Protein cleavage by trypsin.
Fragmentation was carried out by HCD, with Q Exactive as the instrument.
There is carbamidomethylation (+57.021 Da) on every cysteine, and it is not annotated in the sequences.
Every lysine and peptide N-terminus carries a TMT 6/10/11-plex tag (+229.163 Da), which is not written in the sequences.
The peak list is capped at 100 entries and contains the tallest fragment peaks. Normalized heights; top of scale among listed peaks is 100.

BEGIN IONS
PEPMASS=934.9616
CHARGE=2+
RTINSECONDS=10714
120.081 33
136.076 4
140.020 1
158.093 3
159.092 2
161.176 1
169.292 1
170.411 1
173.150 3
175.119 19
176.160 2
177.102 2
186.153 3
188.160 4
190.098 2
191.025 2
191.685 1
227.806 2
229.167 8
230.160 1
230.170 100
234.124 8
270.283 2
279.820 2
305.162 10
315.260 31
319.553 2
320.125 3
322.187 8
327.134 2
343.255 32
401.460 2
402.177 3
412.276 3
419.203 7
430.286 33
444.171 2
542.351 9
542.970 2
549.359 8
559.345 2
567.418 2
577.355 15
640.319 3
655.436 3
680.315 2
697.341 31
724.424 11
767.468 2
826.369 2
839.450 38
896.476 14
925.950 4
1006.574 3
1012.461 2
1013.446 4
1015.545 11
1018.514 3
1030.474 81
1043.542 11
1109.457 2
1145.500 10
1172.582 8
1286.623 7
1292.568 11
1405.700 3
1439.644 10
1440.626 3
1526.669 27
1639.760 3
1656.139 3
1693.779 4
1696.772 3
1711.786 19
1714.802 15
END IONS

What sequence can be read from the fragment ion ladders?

For precursor m/z 934.9616 and charge 2+: neutral mass 1867.909 Da.

Stepping through the y ions from the C-terminus, beginning from water plus a proton (19.018):
y1 175.119: +156.101 = R
y2 322.187: +147.068 = F
y? 640.319: +318.132 = a stretch that the mass alone does not identify
y? 697.341: +57.022 = G
y? 1030.474: +333.133 = perhaps F + W, or M(+15.99) + W (order unknown)
y? 1145.500: +115.026 = D
y? 1292.568: +147.068 = F
y? 1439.644: +147.076 = F
y? 1526.669: +87.025 = S
MH+ minus the last y ion: 342.25 = L/I with the terminal +229.16

Series: b; read from: N-terminus; start: a proton (1.007):
b1 343.255: +342.248 = L/I with the terminal +229.16
b2 430.286: +87.031 = S
b3 577.355: +147.069 = F
b4 724.424: +147.069 = F
b5 839.450: +115.026 = D
b6 896.476: +57.026 = G
b7 1043.542: +147.066 = F
b8 1172.582: +129.040 = E
b? 1286.623: +114.041 = a gap consistent with N, or G + G

Given the precursor mass, the b ion at 1286.623 and the y ion at 640.319 break bonds that are 57.02 apart: G
Given the precursor mass, the b ion at 1286.623 and the y ion at 322.187 break bonds that are 261.11 apart: perhaps F + N (order unknown)

These singly charged ions give only part of the sequence: LSFFDGFEGG(261.11 Da)FR. Mass does not tell L from I, so L stands for either.

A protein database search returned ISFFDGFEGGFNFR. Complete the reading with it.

261.11 = FN (calculated 261.111)
Total: 1867.910 Da calculated, 1867.909 Da from the precursor.

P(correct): 99%
Assigned peaks:
imm F: 120.081
y1-17: 158.093
y1: 175.119
intact tag: 230.170
y2-17: 305.162
a1: 315.260
internal FDG: 320.125
y2: 322.187
b1: 343.255
b2-18: 412.276
y3-17: 419.203
b2: 430.286
a3: 549.359
b3-18: 559.345
b3: 577.355
y5: 640.319
y6-17: 680.315
y6: 697.341
b4: 724.424
b5: 839.450
b6: 896.476
precursor-18^2+: 925.950
y9-18: 1012.461
y9-17: 1013.446
a7: 1015.545
y9: 1030.474
b7: 1043.542
y10: 1145.500
b8: 1172.582
b10: 1286.623
y11: 1292.568
y12: 1439.644
y13: 1526.669